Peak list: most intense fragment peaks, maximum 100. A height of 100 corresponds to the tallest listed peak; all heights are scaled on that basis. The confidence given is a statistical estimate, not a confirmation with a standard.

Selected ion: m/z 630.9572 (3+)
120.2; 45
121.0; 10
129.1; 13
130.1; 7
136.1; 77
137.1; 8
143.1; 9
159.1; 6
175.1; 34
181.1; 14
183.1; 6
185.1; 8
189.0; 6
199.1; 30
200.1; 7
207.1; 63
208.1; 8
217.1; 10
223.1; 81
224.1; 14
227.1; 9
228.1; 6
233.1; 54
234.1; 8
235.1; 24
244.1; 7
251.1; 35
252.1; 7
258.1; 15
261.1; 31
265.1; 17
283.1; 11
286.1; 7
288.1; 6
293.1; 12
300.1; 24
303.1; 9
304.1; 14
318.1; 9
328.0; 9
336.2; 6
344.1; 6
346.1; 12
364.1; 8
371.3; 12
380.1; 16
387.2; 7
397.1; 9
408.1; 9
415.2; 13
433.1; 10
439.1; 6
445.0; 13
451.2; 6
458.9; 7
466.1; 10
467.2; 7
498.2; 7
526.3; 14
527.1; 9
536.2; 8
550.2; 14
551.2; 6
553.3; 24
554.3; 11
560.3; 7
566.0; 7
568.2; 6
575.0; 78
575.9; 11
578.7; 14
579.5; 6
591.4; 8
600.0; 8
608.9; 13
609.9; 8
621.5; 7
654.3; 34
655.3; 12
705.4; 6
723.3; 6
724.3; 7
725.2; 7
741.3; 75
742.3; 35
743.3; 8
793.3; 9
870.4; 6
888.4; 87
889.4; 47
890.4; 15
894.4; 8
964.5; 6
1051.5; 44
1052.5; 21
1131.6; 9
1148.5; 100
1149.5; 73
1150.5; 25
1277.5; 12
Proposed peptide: [Acetyl]-SSFSYEPYFSTSYKR
Estimated probability: 99%
Modified residues: acetylation on the N-terminus | Chemical formula: C88H119N19O28 | Explained intensity: 54% | Protein: Neurofilament light polypeptide (Nefl, P19527) | Neutral mass: 1889.850 Da
Fragment matches: y9 = 1148.5; y7 = 888.4; y9++ = 575.0; imm(Y) = 136.1; y6 = 741.3; y9 13C = 1149.5; y7 13C = 889.4; imm(F) = 120.2; y8 = 1051.5; y6 13C = 742.3; y1 = 175.1; y5 = 654.3; b2-H2O = 199.1; y4 = 553.3; y8 13C = 1052.5; y8++ = 526.3; y7++ = 445.0; y5 13C = 655.3; b3-H2O = 346.1; y6++ = 371.3; y10 = 1277.5; y4 13C = 554.3; b4-H2O = 433.1; b2 = 217.1; y3 = 466.1; y2 = 303.1; y9-NH3 = 1131.6; b3 = 364.1; y6-NH3 = 724.3; y2-NH3 = 286.1; a3 = 336.2; b4 = 451.2; a2 = 189.0; y6-H2O = 723.3; y7-H2O = 870.4

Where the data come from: Biological source: Rattus norvegicus. Conditions of this sample: strain: Sprague Dawley; material: ventral tegmental area tissue; extract: RIPA lysate, SDS-PAGE in-gel trypsin digest. Instrument for these spectra: Orbitrap Fusion Lumos. Fragments were measured at unit resolution, so match them within 0.5 m/z.